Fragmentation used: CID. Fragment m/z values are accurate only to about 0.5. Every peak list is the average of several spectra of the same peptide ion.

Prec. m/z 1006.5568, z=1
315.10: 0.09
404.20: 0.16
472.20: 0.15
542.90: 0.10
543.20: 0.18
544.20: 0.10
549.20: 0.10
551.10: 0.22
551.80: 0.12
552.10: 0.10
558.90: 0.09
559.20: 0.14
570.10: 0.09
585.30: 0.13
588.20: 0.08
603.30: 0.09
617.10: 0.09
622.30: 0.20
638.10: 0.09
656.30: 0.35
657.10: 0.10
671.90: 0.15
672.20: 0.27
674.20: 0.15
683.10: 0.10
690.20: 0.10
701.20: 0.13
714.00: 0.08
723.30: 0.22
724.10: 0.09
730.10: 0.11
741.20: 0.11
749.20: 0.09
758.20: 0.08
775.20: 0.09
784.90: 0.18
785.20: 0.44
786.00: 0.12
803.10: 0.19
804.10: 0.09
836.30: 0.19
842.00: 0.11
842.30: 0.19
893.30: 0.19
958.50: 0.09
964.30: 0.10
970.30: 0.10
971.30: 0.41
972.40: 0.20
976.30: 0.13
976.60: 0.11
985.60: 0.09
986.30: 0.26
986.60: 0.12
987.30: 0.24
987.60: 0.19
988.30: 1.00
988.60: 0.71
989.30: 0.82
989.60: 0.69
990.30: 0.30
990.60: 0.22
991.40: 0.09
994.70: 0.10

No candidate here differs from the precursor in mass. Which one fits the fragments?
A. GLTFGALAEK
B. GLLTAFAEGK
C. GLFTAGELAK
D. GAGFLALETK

B fits best. How many b and y ions match? 2 for A, 8 for B, 2 for C and 1 for D.

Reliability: firm, 99%
Matched peaks:
404.20	y4
551.10	y5
585.30	b6-H2O
603.30	b6
622.30	y6
656.30	b7-H2O
674.20	b7
723.30	y7
785.20	b8-H2O
836.30	y8
842.30	b9-H2O
988.30	precursor-H2O